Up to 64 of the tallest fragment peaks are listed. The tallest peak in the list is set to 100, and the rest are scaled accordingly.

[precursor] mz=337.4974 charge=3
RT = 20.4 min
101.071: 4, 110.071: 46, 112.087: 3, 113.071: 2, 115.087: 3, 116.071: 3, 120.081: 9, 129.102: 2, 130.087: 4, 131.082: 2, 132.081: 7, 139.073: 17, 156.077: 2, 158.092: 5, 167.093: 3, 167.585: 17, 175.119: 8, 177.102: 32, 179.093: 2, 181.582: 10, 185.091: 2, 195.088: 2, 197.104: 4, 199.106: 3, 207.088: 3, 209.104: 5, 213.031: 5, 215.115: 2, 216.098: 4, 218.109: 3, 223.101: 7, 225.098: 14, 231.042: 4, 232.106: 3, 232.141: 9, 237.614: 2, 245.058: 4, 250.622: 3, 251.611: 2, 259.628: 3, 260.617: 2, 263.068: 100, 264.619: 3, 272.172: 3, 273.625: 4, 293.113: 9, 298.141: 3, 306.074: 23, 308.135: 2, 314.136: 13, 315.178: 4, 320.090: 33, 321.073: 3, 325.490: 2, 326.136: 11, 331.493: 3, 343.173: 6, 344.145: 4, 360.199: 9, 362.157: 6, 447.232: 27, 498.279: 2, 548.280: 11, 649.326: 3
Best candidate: HSHTTSQGR, secure
Mods: none; Elemental formula: C39H63N17O15; Calculated monoisotopic mass: 1009.4690 Da; Bonds covered: 7 of 8; Source protein: Filaggrin (FLG, P20930); Species: Homo sapiens; Neutral mass: 1009.470 Da; Specificity: one end was not made by the enzyme; Residues the ladder does not order: H1-S2
Assignments: imm(Q) = 101.071 | imm(H) = 110.071 | imm(R-NH3) = 112.087 | y1-NH3 = 158.092 | y1 = 175.119 | b3++ = 181.582 | a2 = 197.104 | b2-H2O = 207.088 | y2-NH3 = 215.115 | b4-H2O++ = 223.101 | b2 = 225.098 | b4++ = 232.106 | y2 = 232.141 | b5-H2O++ = 273.625 | precursor-H2O+++ = 331.493 | y3-NH3 = 343.173 | b3-H2O = 344.145 | y3 = 360.199 | b3 = 362.157 | y4 = 447.232 | y5 = 548.280 | y6 = 649.326

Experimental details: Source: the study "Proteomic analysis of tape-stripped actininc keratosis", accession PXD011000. The biological source of the sample is Homo sapiens. Cleaved with trypsin. Mass spectrometer Q Exactive, fragmentation HCD.